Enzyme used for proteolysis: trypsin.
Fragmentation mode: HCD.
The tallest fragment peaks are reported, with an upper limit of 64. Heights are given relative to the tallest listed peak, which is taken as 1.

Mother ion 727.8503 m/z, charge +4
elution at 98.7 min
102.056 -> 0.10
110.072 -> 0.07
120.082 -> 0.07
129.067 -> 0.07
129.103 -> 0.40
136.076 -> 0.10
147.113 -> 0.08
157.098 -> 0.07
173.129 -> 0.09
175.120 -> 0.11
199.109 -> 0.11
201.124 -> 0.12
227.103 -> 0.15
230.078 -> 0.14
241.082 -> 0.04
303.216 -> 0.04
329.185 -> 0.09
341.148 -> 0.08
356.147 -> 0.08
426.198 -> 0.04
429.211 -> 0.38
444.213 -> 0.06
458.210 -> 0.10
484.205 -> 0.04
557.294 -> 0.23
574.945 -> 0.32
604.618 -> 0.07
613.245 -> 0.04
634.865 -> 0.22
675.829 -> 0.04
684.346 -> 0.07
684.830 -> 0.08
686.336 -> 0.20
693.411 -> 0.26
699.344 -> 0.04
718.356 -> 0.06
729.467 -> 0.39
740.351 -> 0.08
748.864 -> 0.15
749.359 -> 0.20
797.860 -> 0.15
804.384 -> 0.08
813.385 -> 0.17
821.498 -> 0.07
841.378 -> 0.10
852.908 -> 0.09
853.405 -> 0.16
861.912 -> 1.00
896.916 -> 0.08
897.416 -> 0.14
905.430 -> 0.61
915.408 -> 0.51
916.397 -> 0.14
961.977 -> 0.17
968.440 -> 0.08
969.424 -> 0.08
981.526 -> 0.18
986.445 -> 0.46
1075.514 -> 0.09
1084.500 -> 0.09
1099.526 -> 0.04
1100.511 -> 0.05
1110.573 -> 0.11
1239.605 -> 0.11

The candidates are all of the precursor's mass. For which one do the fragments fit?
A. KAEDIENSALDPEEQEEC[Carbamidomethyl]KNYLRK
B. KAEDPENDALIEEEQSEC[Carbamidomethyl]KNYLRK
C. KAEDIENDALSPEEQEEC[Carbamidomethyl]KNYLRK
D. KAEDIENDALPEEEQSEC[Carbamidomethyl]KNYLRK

Option: C; peptide: KAEDIENDALSPEEQEEC[Carbamidomethyl]KNYLRK.

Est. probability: 0.99
Interpreted peaks: 102.056 (imm(E)); 129.103 (y1-H2O); 136.076 (imm(Y)); 147.113 (y1); 173.129 (internal LS-CO); 199.109 (internal PE-CO); 201.124 (internal LS); 227.103 (internal PE); 230.078 (internal ND); 303.216 (y2); 329.185 (b3); 356.147 (internal PEE); 426.198 (b4-H2O); 444.213 (b4); 458.210 (b8 2+); 484.205 (internal PEEQ); 557.294 (b5); 574.945 (y13 3+); 613.245 (internal PEEQE); 675.829 (y10-NH3 2+); 684.346 (y10 2+); 686.336 (b6); 693.411 (y5); 740.351 (y11-NH3 2+); 748.864 (y11 2+); 749.359 (y11 2+ 13C); 804.384 (y12-H2O 2+); 813.385 (y12 2+); 821.498 (y6); 852.908 (y13-H2O 2+); 853.405 (y13-NH3 2+); 861.912 (y13 2+); 896.916 (y14-NH3 2+); 897.416 (y14-NH3 2+ 13C); 905.430 (y14 2+); 915.408 (b8); 961.977 (y15 2+); 968.440 (b9-H2O); 969.424 (b9-NH3); 981.526 (y7); 986.445 (b9); 1099.526 (b10); 1110.573 (y8); 1239.605 (y9)